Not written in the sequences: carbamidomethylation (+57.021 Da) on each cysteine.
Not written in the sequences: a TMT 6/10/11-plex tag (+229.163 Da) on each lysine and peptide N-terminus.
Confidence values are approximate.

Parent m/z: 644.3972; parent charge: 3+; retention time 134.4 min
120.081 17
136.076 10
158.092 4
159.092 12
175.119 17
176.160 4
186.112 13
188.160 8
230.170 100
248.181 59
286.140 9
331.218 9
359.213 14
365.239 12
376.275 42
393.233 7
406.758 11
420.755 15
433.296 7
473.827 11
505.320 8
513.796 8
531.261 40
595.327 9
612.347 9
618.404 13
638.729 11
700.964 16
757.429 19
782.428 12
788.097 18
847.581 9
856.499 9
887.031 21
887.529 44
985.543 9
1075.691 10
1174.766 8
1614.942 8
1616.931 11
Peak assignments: [(230.170, "cleaved tag"), (376.275, "y1"), (531.261, "b3"), (757.429, "b5"), (700.964, "y8++"), (359.213, "b1"), (638.729, "precursor-NH3+++"), (473.827, "y4++"), (1075.691, "y5"), (985.543, "b7"), (856.499, "b6"), (286.140, "internal-GDL"), (331.218, "a1"), (847.581, "y3"), (1174.766, "y6")]
Best candidate: EGDLIVEVNKK
Estimated confidence: high
Modified residues: only the fixed ones
Elemental formula: C78[13C]12H154N17[15N]3O25
Calculated mass: 1930.1708 Da
Explained intensity: 47%
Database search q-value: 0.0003
Protein: Membrane-associated guanylate kinase, WW and PDZ domain-containing protein 1 (MAGI1, Q96QZ7)
Protein positions: 682-692
Measured neutral mass: 1930.170 Da

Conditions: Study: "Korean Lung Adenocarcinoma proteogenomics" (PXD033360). Sample origin: Homo sapiens. The sample: material: lung tissue; clinical group: never-smoker lung adenocarcinoma without EGFR or ALK alteration; extract: tryptic peptides, high-pH reversed-phase fraction, global proteome; fraction: 15. Peptides were generated by digestion with trypsin. Instrument used: Q Exactive. Fragmentation used: HCD.